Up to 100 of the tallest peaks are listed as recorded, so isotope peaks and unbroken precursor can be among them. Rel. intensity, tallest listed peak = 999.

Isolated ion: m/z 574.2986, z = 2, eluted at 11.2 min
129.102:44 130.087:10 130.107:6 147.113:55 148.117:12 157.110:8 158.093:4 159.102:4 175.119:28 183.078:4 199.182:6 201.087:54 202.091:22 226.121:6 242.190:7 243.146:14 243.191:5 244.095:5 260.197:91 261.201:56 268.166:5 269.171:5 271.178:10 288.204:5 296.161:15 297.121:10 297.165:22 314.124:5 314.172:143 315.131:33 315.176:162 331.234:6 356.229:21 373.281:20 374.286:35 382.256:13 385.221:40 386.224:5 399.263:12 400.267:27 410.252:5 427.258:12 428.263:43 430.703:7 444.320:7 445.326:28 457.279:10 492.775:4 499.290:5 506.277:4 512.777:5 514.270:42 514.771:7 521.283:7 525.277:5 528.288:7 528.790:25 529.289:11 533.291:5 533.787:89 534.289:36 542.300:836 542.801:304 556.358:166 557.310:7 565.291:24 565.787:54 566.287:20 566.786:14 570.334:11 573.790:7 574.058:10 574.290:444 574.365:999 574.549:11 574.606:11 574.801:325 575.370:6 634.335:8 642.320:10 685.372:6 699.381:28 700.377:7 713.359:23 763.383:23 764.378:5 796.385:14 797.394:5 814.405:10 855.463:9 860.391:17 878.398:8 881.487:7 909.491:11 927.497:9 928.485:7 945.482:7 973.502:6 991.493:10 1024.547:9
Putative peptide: RIDEGAAM(+15.99)IR
Probability correct: 90%
Modified residues: oxidation on M8
Calculated mass: 1146.5815 Da
Precursor mass error: +1.0 ppm
Intensity explained: 32%
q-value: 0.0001
Taxon: Methanococcus maripaludis
Observed mass: 1146.583 Da
Residues the ladder does not order: G5-A6
Identified fragments:
157.11,y1-18
158.09,y1-17
175.12,y1
271.18,y2-17
288.20,y2
385.22,b3
386.22,b3 isotope
430.70,b8^2
506.28,y4
514.27,b4
542.30,parent-64^2
542.80,parent-64^2 isotope
565.29,parent-18^2
565.79,parent-17^2
566.29,parent-17^2 isotope
566.79,parent-17^2 2nd isotope
570.33,y6-64
634.34,y6
642.32,b6
699.38,y7-64
713.36,b7
763.38,y7
814.41,y8-64
860.39,b8
878.40,y8
927.50,y9-64
991.49,y9

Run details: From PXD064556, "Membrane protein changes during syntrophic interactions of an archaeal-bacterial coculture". Organisms in this study: Nitratidesulfovibrio vulgaris str. Hildenborough and Methanococcus maripaludis S2. Stationary-phase cells pelleted, washed, sonicated in Tris; 100 µg protein reduced, alkylated and trypsin-digested by protein aggregation capture; peptides analysed by EASY nanoLC1000 with Orbitrap Exploris 480 MS/MS, label-free. Experimental condition: treatment: monoculture; material: whole cells; medium: CCMA medium, anaerobic, 37 °C; time: stationary phase. The digestion used trypsin. Instrument = Orbitrap Exploris 480; fragmentation = HCD.